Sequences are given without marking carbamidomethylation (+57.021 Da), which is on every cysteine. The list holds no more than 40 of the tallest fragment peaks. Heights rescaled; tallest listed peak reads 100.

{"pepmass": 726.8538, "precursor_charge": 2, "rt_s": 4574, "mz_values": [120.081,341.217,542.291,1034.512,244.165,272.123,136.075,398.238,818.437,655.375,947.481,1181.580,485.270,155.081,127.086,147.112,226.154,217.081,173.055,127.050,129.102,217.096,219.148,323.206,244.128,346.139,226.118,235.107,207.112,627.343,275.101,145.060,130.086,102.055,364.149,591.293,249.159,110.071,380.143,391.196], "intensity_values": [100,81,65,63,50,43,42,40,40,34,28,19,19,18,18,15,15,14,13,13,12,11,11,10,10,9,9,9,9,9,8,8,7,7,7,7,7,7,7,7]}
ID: GDVFSEYIGSGPPK
Assignment confidence: 0.99
Chemical formula: C66H97N15O22; Monoisotopic mass: 1451.6933 Da; Error: -0.1 ppm; Explained intensity: 92%; Cleavages seen: 12 of 13; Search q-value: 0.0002; Source protein: Bm3952, isoform b (Bm1_41005, A0A0H5SCA5); Location: 143-156; Measured neutral mass: 1451.693 Da; Order not shown by the fragments: G1-D2
Marked peaks: 147.11 [y1+], 244.17 [y2+], 341.22 [y3+], 398.24 [y4+], 485.27 [y5+], 542.29 [y6+], 655.38 [y7+], 818.44 [y8+], 947.48 [y9+], 1034.51 [y10+], 1181.58 [y11+], 591.29 [y11++], 173.06 [b2+], 272.12 [b3+], 129.10 [y1-H2O+], 130.09 [y1-NH3+], 226.15 [y2-H2O+], 323.21 [y3-H2O+], 145.06 [a2+], 244.13 [a3+], 127.09 [int. GP-CO], 155.08 [int. GP], 207.11 [int. FS-CO], 217.08 [int. SE], 217.10 [int. FS-H2O], 235.11 [int. FS], 346.14 [int. FSE-H2O], 364.15 [int. FSE], 380.14 [int. SEY], 102.06 [immonium E], 120.08 [immonium F], 136.08 [immonium Y]

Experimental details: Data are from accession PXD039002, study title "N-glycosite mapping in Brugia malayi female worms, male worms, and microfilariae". The sample comes from Brugia malayi. Experimental condition: material: microfilariae; time: microfilariae; treatment: PNGase F deglycosylation in 18O water; extract: total tryptic peptides (no enrichment). Protein cleavage by trypsin. Acquisition: HCD on Q Exactive.